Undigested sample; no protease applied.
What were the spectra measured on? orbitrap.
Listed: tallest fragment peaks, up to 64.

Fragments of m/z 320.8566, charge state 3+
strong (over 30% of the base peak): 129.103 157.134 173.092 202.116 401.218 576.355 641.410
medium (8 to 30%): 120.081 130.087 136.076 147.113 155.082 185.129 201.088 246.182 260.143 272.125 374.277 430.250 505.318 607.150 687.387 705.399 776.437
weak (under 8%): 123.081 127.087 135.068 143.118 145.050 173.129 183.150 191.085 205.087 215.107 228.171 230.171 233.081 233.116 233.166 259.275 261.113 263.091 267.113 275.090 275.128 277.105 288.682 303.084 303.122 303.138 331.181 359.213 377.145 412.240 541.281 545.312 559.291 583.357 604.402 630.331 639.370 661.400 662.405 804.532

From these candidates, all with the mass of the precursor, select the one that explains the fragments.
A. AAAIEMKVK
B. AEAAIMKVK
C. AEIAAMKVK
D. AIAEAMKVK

Option D: AIAEAMKVK. Matched b and y ions by option: 4 for A, 6 for B, 7 for C and 9 for D.

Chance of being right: 99%
Ion assignments: y1-H2O = 129.103; y1-NH3 = 130.087; y1 = 147.113; a2 = 157.134; b2 = 185.129; a3 = 228.171; y2 = 246.182; internal AEA = 272.125; y5 2+ = 288.682; internal AMK = 331.181; internal MKV = 359.213; y3 = 374.277; internal AMKV = 430.250; y4 = 505.318; y5 = 576.355; y6-H2O = 687.387; y6 = 705.399; y7 = 776.437